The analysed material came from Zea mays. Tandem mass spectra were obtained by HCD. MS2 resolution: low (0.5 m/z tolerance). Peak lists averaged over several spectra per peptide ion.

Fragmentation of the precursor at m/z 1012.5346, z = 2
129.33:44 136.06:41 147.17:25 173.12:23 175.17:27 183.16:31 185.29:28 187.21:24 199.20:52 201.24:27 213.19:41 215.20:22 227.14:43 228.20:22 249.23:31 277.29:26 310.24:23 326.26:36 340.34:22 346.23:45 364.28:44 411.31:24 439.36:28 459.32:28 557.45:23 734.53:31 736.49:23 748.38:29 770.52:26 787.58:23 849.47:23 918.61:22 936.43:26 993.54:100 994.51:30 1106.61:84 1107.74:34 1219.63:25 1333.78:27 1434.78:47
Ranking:
#1 IYSLLTNLIGSDEMDIVK [confident, 99%]
Mods: none
Chemical formula: C90H150N20O30S
Calculated monoisotopic mass: 2023.0547 Da
Cleavages seen: 11 of 17
Order not shown by the fragments: I1-Y2, E13-V17
Fragment annotation: 136.06 Y immonium, 147.17 y1, 249.23 a2, 277.29 b2, 346.23 b3-H2O, 364.28 b3, 459.32 b4-H2O, 734.53 y6, 787.58 b7-H2O, 849.47 y7, 918.61 b8, 936.43 y8, 993.54 y9, 994.51 y9 isotope, 1106.61 y10, 1107.74 y10 isotope, 1219.63 y11, 1333.78 y12, 1434.78 y13